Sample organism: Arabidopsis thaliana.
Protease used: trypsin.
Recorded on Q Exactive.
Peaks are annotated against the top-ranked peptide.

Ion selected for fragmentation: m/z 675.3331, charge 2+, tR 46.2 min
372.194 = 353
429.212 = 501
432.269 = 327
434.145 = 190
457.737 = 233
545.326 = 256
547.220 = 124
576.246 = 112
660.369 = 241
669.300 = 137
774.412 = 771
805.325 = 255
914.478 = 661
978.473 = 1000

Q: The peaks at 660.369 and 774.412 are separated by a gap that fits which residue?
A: The match is asparagine (N): gap 114.043, residue mass 114.043.

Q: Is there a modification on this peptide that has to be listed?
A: Yes. To be listed: cyclisation to pyroglutamate on the N-terminus and oxidation on M5.

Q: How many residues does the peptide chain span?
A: Its length is 11 residues.

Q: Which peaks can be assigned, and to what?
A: y3 (432.269); y5 (660.369); y6 (774.412); y8 (978.473); b3 (372.194); b4 (429.212); b5 (576.246); b7 (805.325); y8-64 (914.478)

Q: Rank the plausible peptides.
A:
* (-17.03)-QFLGM(+15.99)NDLWVK - 0.99

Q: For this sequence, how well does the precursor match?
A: Since the calculated m/z is 675.3316, the error works out to +2.3 ppm.

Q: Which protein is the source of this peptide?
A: Threonine synthase 1, chloroplastic (TS1, Q9S7B5), residues 182 to 192 (shared; other genes: 1).

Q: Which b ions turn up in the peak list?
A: b3, b4, b5 and b7.

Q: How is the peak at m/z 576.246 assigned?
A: That's b5 at m/z 576.246, in other words the first 5 residues (QFLGM), charge 1+.